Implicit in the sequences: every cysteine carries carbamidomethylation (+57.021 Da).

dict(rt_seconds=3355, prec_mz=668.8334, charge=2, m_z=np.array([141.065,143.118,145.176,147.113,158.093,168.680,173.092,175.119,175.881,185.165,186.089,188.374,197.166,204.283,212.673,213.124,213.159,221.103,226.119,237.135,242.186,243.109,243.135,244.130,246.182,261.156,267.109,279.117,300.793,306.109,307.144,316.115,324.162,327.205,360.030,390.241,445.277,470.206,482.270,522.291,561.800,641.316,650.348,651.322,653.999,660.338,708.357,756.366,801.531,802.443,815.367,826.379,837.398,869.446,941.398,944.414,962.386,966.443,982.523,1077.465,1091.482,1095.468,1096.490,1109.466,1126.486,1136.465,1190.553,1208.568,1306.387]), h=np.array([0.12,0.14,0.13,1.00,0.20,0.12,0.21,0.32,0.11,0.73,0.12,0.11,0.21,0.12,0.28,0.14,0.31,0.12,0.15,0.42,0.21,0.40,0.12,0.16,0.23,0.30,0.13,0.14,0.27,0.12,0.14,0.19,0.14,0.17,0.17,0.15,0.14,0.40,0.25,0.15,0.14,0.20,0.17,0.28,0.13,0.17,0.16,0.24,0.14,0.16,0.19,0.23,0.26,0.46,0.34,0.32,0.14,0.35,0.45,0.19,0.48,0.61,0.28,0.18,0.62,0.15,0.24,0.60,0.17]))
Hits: {"KLEEEGEEFVK": "firm"}
PTMs: none | Molecular formula: C59H93N13O22 | Calculated monoisotopic mass: 1335.6558 Da | Precursor mass error: -2.7 ppm | Bonds covered: 10 of 10 | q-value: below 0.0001 | Residues the ladder does not order: none
Annotation:
- 147.113: y1
- 242.186: b2
- 246.182: y2
- 316.115: internal EEG
- 522.291: y4
- 651.322: y5
- 708.357: y6
- 815.367: b7
- 837.398: y7
- 944.414: b8
- 966.443: y8
- 1077.465: y9-H2O
- 1091.482: b9
- 1095.468: y9
- 1190.553: b10
- 1208.568: y10

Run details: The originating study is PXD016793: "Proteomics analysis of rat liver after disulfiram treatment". The sample was obtained from Rattus norvegicus. The study asks how long-term dietary disulfiram changes the liver proteome in relation to its anti-obesity effects. Male Sprague-Dawley rats were fed standard diet alone or supplemented with a low or high dose of disulfiram for 12 weeks (8 per group). Livers were analysed by label-free proteomics. Conditions of this sample: strain: Sprague-Dawley; material: liver; treatment: none (standard diet alone); dose: 0 mg/kg body weight; medium: standard diet; time: 12 weeks. Protease: trypsin. The peptide ions were fragmented by HCD; the mass spectrometer was Q Exactive.